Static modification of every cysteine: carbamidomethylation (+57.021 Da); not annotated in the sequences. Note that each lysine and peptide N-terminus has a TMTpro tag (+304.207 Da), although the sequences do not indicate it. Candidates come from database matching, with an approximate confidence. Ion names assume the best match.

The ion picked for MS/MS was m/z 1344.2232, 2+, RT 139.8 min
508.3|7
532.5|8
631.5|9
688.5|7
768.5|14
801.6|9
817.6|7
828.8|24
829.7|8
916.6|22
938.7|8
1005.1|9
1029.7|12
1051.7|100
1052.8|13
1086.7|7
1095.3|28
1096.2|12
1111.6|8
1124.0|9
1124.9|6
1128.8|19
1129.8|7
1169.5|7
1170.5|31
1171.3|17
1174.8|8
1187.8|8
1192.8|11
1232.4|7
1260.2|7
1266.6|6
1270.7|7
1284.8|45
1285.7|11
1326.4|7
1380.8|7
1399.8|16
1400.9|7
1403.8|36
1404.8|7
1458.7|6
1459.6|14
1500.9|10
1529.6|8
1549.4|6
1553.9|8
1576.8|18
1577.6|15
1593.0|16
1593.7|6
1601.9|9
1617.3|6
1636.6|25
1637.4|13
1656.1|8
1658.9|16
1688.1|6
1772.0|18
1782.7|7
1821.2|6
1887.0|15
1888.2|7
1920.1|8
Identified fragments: 1284.8 y9, 1403.8 b12, 916.6 b7, 1772.0 y14, 1658.9 y13, 1399.8 y10, 1887.0 y15, 768.5 y4, 1029.7 b8, 1285.7 y9 13C, 1500.9 y11, 631.5 b4, 801.6 b6, 1601.9 y12, 938.7 y6, 1920.1 b17, 532.5 b3, 1187.8 b10, 1400.9 y10 13C, 1404.8 b12 13C, 1270.7 b11-H2O, 1888.2 y15 13C, 508.3 y2, 1086.7 b9, 688.5 b5, 1821.2 b16
Match: GAVVGIDLGTTN(deam)SCVAVMEGK
How sure: confident
Molecular formula: C102[13C]14H197N25[15N]4O38S2; Monoisotopic mass: 2686.4167 Da; Mass error: +5.6 ppm; Intensity explained: 39%; Bond coverage: 14 of 20; From protein: Stress-70 protein, mitochondrial (HSPA9, P38646); Residues: 53-73; Organism: Homo sapiens; Measured neutral mass: 2686.432 Da; Order not fixed by the main ion series: G1-V3, S13-V15, M18-E19, G20-K21

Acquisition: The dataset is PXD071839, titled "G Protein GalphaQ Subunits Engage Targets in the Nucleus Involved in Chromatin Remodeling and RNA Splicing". This sample is of Homo sapiens origin. The sample: strain: HEK293A; material: cells; extract: streptavidin pulldown of biotinylated proteins; multiplexed conditions: Galphaq(Q209L)-TurboID, Galphaq(wild type)-TurboID, TurboID-CaaX control. Digestion protease: trypsin. Instrument used: Orbitrap Fusion. Fragmentation used: CID. Fragment masses are of low resolution, good to about 0.5 m/z.